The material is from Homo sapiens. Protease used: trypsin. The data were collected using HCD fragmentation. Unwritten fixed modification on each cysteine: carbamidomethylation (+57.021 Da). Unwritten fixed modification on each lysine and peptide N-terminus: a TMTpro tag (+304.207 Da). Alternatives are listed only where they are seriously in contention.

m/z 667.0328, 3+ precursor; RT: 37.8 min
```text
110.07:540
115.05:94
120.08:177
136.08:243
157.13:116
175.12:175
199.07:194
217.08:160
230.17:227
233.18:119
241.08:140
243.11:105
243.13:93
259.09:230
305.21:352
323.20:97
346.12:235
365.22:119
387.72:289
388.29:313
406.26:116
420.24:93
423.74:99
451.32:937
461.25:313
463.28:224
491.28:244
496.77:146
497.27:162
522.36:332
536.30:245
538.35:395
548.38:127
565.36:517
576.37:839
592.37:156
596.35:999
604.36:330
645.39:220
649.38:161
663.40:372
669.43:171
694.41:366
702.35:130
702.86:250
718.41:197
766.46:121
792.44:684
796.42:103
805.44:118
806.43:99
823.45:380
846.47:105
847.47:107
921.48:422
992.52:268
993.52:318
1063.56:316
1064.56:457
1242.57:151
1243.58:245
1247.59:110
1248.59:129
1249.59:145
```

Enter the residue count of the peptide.
13 residues.

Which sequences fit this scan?
TGISEEAAIEENK
Certainty: 99%

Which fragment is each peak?
y1 = 451.32, y2 = 565.36, y3 = 694.41, y4 = 823.45, b1 = 406.26, b2 = 463.28, b3 = 576.37, b4 = 663.40, b5 = 792.44, b6 = 921.48, b7 = 992.52, b8 = 1063.56, y4-H2O = 805.44, y4-NH3 = 806.43, b4-H2O = 645.39, internal SEE = 346.12, cleaved tag = 305.21, b7 13C = 993.52

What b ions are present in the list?
b1, b2, b3, b4, b5, b6, b7 and b8.

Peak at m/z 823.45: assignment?
m/z 823.45, ion y4, the last 4 residues (EENK), charge 1+.

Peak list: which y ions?
y1, y2, y3 and y4.

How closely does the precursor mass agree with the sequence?
Theoretical m/z = 667.0328, thus error = 0.0 ppm.